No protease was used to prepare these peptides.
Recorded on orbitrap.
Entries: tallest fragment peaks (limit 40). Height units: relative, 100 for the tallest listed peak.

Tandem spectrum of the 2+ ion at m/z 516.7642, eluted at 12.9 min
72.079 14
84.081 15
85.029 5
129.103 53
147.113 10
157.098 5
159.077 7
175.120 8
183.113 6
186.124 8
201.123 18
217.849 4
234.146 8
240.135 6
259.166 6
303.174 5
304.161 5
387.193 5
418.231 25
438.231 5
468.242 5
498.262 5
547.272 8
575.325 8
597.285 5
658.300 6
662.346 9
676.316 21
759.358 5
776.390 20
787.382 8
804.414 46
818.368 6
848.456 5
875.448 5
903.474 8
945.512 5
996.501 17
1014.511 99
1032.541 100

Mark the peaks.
{"147.113": "y1 +K", "234.146": "y2 +S", "418.231": "y4 +PS", "547.272": "y5 +E", "676.316": "y6 +E", "804.414": "y7 +K", "903.474": "y8 +V", "129.103": "y1-H2O", "658.300": "y6-H2O", "787.382": "y7-NH3", "468.242": "b4-H2O", "597.285": "b5-H2O", "201.123": "a2", "72.079": "imm V", "84.081": "imm K-NH3"}

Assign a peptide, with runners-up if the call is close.
EVKEEPSSK - 0.99

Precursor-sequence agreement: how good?
A theoretical m/z of 516.7640 puts the error at +0.3 ppm.

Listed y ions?
y1, y2, y4, y5, y6, y7 and y8.

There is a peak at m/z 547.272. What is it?
m/z 547.272 represents y5, namely the last 5 residues (EPSSK), charge 1+.